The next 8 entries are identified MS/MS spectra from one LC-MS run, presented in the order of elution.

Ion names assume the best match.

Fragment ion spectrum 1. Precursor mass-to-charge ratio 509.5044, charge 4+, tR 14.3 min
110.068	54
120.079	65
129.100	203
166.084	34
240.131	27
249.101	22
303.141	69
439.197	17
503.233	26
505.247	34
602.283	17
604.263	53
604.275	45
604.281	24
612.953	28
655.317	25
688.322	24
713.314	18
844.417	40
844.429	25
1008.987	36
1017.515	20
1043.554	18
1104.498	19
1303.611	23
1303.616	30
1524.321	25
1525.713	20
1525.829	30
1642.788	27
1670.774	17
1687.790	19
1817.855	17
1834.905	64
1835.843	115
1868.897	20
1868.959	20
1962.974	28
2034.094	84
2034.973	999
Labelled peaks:
110.068 imm(H)
120.079 imm(F)
166.084 y1
303.141 y2
439.197 int. TAEH
503.233 y4
505.247 precursor-NH3 4+
602.283 int. MQRW
604.275 y5
655.317 y15 3+
1043.554 b8
1303.616 b10
1817.855 y14-H2O
1835.843 y14
2034.973 precursor
What it could be:
1) AKEMQRWIMEKTAEHF	99%
Formula: C90H139N25O25S2

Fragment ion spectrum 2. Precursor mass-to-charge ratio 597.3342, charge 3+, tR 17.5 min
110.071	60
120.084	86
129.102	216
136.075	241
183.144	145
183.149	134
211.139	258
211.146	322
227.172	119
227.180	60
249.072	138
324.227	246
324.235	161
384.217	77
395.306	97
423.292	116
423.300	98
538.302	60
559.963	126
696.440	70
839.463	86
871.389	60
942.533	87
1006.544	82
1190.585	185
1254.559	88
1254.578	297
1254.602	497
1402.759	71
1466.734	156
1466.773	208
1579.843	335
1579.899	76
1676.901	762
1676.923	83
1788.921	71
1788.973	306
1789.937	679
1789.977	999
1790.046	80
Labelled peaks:
136.075 imm(Y)
183.149 a2
211.146 b2
249.072 y2
324.227 b3
423.300 int. PILV
871.389 y7
1254.602 y11
1402.759 y13-CH4SO
1466.773 y13
1579.843 y14
1676.901 y15
1789.977 precursor
What it could be:
1) LPILVPSAKKAIYM(ox)DD	90%
Formula: C82H136N18O24S

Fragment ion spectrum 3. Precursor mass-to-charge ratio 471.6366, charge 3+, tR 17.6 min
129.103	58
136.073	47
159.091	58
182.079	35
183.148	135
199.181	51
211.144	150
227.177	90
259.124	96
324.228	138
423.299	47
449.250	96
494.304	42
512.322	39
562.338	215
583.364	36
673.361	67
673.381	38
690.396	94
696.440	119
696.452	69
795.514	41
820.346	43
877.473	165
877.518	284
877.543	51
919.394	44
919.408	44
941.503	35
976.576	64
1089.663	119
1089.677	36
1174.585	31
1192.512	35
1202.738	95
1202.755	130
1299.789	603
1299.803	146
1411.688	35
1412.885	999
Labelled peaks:
136.073 imm(Y)
182.079 y1
183.148 a2
211.144 b2
324.228 b3
423.299 int. PILV
494.304 y4
512.322 int. PSAKK
583.364 int. PSAKKA
877.518 y8
976.576 y9
1089.663 y10
1202.755 y11
1299.803 y12
1412.885 precursor
What it could be:
1) LPILVPSAKKAIY	99%
Formula: C69H117N15O16

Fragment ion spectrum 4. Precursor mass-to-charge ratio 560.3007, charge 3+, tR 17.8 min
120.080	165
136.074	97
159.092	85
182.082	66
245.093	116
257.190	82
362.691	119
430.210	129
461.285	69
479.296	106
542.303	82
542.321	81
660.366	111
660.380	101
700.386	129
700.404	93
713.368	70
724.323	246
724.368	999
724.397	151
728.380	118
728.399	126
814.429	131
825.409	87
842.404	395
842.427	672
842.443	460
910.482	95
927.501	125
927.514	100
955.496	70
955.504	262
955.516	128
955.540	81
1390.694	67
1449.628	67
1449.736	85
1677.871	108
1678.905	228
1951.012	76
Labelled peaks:
430.210 b4
542.303 b11 2+
700.404 a7
724.368 y7
728.399 b7
825.409 b9-NH3
842.443 b9
955.516 b10
1449.736 b15-NH3
1678.905 precursor
What it could be:
1) SVQDKGLGGLQPAQSPP	90%
Formula: C72H119N21O25

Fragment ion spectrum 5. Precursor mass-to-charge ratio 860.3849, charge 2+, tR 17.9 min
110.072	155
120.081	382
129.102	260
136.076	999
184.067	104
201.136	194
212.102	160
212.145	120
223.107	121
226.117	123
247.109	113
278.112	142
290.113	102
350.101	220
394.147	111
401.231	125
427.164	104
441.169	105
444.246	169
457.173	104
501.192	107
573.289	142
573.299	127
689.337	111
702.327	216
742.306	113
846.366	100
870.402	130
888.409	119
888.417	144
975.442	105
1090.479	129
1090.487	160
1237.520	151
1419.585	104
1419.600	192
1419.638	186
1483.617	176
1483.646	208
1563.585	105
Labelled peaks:
136.076 imm(Y)
350.101 int. SDM(ox)
444.246 b4
573.289 b5
702.327 b6
742.306 b12-H2O 2+
870.402 b7-H2O
888.409 b7
975.442 b8
1090.479 b9
1237.520 b10
1483.617 b12-H2O
What it could be:
1) KSEVEEWSDM(ox)YTVT	99%
Formula: C74H110N16O29S

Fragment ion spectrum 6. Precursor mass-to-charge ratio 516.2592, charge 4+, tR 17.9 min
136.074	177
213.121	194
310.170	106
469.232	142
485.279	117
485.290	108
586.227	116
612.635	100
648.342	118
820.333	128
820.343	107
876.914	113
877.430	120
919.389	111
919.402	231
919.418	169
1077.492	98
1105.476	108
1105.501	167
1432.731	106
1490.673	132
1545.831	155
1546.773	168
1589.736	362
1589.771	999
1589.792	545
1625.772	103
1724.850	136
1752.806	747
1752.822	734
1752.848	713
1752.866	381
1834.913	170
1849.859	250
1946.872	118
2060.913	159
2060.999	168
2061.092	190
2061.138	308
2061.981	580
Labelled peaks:
136.074 imm(Y)
213.121 y2
310.170 y3
485.279 int. SQIR
876.914 b14 2+
877.430 b14 2+ iso1
919.402 b8
1077.492 a9
1105.476 b9
1589.771 b13
1752.822 b14
1849.859 b15
1946.872 b16
2061.981 precursor
What it could be:
1) VPHHGFEDWSQIRYPPP	90%
Formula: C97H132N26O25

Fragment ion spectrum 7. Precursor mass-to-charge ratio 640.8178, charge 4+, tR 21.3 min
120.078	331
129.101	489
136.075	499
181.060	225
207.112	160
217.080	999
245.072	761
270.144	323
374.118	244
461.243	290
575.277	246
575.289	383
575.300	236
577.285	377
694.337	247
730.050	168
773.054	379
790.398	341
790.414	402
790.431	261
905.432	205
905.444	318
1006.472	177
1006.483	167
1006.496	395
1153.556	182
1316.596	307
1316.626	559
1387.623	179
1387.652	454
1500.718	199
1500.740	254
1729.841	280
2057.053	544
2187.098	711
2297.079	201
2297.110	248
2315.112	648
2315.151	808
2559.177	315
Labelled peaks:
120.078 imm(F)
136.075 imm(Y)
217.080 a2
245.072 b2
374.118 b3
461.243 y4
575.289 y5
577.285 y10 2+
694.337 y12 2+
790.414 y7
905.444 y8
1006.496 y9
1153.556 y10
1316.626 y11
1387.652 y12
1500.740 y13
1729.841 y15
2187.098 y19
What it could be:
1) DEEESLKTQLAYFTDSKNTGRQ	99%
Formula: C108H170N30O42

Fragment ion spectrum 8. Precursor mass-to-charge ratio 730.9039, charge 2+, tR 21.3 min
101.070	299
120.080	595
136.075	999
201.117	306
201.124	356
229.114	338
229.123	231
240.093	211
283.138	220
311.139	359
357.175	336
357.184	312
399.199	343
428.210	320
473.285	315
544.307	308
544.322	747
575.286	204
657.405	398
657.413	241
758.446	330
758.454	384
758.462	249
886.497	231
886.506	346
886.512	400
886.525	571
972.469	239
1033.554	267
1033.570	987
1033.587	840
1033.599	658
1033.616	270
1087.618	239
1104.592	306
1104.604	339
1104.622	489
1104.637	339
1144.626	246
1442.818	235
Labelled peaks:
101.070 imm(Q)
120.080 imm(F)
201.124 a2
229.114 b2
357.175 b3
428.210 b4
473.285 y4
544.307 y10-NH3 2+
544.322 y5
575.286 b5
657.405 y6
758.454 y7
886.512 y8
1033.587 y9
1104.622 y10
1144.626 b10
What it could be:
1) VEQAFQTIARNAL	99%
Formula: C64H105N19O20

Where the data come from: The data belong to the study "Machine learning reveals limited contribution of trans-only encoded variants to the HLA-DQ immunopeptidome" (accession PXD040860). Organism: Homo sapiens. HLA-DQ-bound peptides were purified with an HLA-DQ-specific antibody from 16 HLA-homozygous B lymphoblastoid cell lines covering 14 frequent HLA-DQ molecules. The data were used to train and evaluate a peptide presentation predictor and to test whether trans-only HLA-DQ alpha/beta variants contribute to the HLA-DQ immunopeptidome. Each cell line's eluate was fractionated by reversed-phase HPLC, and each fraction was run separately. Conditions of this sample: run type: fraction series; strain: IHW09061; material: HLA-homozygous B lymphoblastoid cells; medium: RPMI with 15% fetal bovine serum and sodium pyruvate; extract: HLA-DQ-bound peptides (SPVL3 antibody affinity eluate); fraction: RP-HPLC fraction 22. Was there a digestion step? No, the peptides were measured without protease treatment. Instrument of acquisition: TripleTOF 5600.